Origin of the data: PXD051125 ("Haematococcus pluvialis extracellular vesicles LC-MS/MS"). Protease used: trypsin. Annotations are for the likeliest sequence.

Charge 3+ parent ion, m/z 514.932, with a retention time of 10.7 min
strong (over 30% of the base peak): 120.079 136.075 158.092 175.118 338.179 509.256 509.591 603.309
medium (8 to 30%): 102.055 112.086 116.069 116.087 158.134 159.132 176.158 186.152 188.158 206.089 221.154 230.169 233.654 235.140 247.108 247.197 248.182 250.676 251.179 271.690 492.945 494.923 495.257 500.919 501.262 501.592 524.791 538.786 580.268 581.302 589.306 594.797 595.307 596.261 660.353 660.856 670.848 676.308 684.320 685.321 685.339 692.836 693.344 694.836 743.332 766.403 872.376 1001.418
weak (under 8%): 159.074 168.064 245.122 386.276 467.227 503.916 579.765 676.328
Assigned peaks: 175.118 is y1 | 338.179 is y2 | 467.227 is y3 | 596.261 is y4 | 743.332 is y5 | 872.376 is y6 | 1001.418 is y7 | 386.276 is b1 | 271.690 is b2++ | 538.786 is b6++ | 603.309 is b7++ | 158.092 is y1-NH3 | 594.797 is b7-NH3++ | 676.328 is b8-NH3++ | 509.256 is parent-NH3+++ | 102.055 is immonium E | 112.086 is immonium R-NH3 | 120.079 is immonium F | 136.075 is immonium Y | 230.169 is intact tag | 509.591 is parent-NH3+++ isotope
Call: (tmt)-RREEFEEYR, probability 0.99
Chemical formula: C64[13C]4H104N19[15N]O21; Theoretical neutral mass: 1541.7789 Da; Share of listed intensity explained: 55%; Bond coverage: 8 of 8; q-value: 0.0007; Order not shown by the fragments: none